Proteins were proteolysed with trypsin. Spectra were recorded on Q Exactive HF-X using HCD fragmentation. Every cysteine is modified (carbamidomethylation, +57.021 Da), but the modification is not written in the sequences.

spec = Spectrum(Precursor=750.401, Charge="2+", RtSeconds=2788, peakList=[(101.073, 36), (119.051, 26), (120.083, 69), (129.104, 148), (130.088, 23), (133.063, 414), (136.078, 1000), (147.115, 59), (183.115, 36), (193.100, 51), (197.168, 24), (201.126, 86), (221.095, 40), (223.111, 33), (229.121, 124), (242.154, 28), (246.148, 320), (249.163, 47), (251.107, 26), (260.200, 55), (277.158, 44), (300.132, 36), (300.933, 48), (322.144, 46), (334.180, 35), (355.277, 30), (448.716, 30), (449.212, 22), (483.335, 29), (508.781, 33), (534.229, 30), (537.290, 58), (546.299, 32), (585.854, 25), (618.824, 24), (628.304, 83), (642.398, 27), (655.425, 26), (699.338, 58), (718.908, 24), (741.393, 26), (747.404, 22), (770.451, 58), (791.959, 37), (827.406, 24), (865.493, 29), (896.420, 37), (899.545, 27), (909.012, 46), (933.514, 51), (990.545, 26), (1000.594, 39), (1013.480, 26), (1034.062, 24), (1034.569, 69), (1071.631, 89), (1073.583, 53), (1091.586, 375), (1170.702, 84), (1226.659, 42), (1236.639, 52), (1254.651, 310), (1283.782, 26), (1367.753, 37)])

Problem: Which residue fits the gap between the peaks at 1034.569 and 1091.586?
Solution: It works out to 57.017, which fits glycine (G) (residue mass 57.021).

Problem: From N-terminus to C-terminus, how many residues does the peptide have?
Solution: Residues: 13.

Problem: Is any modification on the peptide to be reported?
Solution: No, none.

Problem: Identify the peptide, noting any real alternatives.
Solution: KILQTADYTGYLN
Reliability: very high
Competing matches: n/a

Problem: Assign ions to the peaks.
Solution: 133.063 is y1, 246.148 is y2, 355.277 is b3, 483.335 is b4, 655.425 is b6, 770.451 is b7, 933.514 is b8, 1034.569 is b9, 1091.586 is b10, 546.299 is b10(2+), 1254.651 is b11, 229.121 is y2-17, 449.212 is y4-17, 508.781 is b9-18(2+), 1073.583 is b10-18, 537.290 is b10-18(2+), 1236.639 is b11-18, 618.824 is b11-18(2+), 1226.659 is a11, 741.393 is precursor-18(2+), 193.100 is internal-GY-28, 221.095 is internal-GY, 242.154 is internal-LQ, 249.163 is internal-YL-28, 277.158 is internal-YL, 322.144 is internal-YTG, 334.180 is internal-GYL, 101.073 is Q immonium, 136.078 is Y immonium